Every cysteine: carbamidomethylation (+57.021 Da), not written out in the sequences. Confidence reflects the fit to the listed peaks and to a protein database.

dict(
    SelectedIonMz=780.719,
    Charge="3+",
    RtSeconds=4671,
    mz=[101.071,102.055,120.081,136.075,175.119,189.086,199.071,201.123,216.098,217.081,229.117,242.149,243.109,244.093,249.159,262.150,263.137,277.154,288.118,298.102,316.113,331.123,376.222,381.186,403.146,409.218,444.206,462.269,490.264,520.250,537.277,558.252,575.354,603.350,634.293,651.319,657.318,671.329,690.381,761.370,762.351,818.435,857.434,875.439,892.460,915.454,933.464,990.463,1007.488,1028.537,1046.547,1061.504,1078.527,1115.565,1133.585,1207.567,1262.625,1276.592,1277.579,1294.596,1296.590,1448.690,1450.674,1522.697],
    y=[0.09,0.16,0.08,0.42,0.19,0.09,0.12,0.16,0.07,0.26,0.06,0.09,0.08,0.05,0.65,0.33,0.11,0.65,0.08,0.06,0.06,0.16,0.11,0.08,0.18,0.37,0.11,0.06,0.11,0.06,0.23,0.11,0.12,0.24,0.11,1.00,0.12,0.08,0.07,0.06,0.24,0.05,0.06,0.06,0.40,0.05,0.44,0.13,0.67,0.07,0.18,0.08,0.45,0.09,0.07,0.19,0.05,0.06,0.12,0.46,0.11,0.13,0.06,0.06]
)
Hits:
1. LYVGGLSQDISEADLQNQFSR (confidence 0.99)
PTMs: none | Taxon: Homo sapiens | Stretches of unproven order: L1-Y2, L15-Q16
Annotated peaks: {"175.119": "y1", "262.150": "y2", "409.218": "y3", "537.277": "y4", "651.319": "y5", "892.460": "y7", "1007.488": "y8", "1078.527": "y9", "1207.567": "y10", "1294.596": "y11", "1522.697": "y13", "277.154": "b2", "376.222": "b3", "490.264": "b5", "603.350": "b6", "690.381": "b7", "818.435": "b8", "933.464": "b9", "1046.547": "b10", "1133.585": "b11", "1262.625": "b12", "1448.690": "b14", "520.250": "y4-17", "634.293": "y5-17", "761.370": "y6-18", "762.351": "y6-17", "381.186": "y6-18(2+)", "875.439": "y7-17", "990.463": "y8-17", "1061.504": "y9-17", "1276.592": "y11-18", "1277.579": "y11-17", "915.454": "b9-18", "1028.537": "b10-18", "1115.565": "b11-18", "249.159": "a2", "462.269": "a5", "575.354": "a6", "189.086": "int. SE-28", "199.071": "int. SE-18", "201.123": "int. LS", "216.098": "int. SQ", "217.081": "int. SE", "229.117": "int. DI", "242.149": "int. LQ", "243.109": "int. QN", "244.093": "int. QD", "263.137": "int. YV", "288.118": "int. SEA", "298.102": "int. EAD-18", "316.113": "int. EAD", "331.123": "int. SQD", "403.146": "int. SEAD", "444.206": "int. LSQD", "101.071": "imm Q", "102.055": "imm E", "120.081": "imm F", "136.075": "imm Y"}

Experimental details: This sample is of Homo sapiens origin. Conditions of this sample: extract: whole proteome; method: triplex SILAC (light/medium/heavy), basic reversed-phase fractionation, Q Exactive; silac mix: light lenalidomide 1 uM, medium lenalidomide 10 uM, heavy DMSO; fraction: 09. The digesting enzyme was trypsin. Fragmentation mode: HCD.